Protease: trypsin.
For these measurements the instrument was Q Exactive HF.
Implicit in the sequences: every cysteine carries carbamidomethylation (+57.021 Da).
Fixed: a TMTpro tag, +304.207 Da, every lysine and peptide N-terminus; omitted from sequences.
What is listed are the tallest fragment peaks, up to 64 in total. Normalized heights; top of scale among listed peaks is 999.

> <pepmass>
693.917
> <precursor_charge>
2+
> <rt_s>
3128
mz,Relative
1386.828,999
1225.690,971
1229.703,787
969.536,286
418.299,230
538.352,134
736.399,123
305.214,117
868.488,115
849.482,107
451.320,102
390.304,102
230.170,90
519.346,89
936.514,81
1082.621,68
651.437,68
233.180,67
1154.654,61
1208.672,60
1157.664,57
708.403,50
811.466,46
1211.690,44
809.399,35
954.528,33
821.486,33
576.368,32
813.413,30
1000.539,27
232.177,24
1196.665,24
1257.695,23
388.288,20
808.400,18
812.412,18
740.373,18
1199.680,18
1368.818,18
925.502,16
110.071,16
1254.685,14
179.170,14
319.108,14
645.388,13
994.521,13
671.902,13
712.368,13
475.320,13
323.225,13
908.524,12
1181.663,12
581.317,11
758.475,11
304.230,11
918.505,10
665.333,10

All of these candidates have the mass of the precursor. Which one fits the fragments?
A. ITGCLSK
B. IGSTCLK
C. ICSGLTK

Best fit: A

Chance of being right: 99%
Peak identities: intact tag 305.214, int. TGC 319.108, a(1) 390.304, b(1) 418.299, y(1) 451.320, b(2) 519.346, y(2) 538.352, b(3) 576.368, y(3) 651.437, a(4) 708.403, b(4) 736.399, y(4) 811.466, a(5) 821.486, b(5) 849.482, y(5) 868.488, a(6) 908.524, b(6)-H2O 918.505, b(6) 936.514, y(6) 969.536, p 1386.828